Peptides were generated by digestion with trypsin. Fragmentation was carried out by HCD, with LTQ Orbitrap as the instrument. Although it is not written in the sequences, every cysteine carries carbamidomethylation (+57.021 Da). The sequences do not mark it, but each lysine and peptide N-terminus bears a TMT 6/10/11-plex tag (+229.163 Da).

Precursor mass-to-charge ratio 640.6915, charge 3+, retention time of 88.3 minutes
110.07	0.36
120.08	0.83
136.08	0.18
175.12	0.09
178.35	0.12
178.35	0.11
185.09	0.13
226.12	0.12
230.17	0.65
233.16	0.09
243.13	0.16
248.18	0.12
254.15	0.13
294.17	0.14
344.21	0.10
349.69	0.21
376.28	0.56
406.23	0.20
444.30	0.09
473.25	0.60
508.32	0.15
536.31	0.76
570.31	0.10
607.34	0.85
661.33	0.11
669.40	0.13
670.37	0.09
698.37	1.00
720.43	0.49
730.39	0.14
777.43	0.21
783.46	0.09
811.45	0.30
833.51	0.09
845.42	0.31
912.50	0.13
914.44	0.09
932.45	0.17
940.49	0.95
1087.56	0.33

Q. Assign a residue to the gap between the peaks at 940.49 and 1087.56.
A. Gap of 147.07 observed, consistent with residue mass 147.07 for phenylalanine (F).

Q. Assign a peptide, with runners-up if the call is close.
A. NEPQLEFILACK
Certainty: 99%

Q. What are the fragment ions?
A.
* 376.28 = y1
* 536.31 = y2
* 607.34 = y3
* 720.43 = y4
* 833.51 = y5
* 344.21 = b1
* 473.25 = b2
* 570.31 = b3
* 698.37 = b4
* 811.45 = b5
* 940.49 = b6
* 1087.56 = b7
* 670.37 = a4
* 783.46 = a5
* 912.50 = a6
* 226.12 = int PQ
* 243.13 = int LE
* 120.08 = immonium F
* 230.17 = tag ion

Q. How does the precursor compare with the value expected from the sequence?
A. That is an error of -3.4 ppm, since the calculated m/z is 640.6937.

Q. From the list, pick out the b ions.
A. b1, b2, b3, b4, b5, b6 and b7.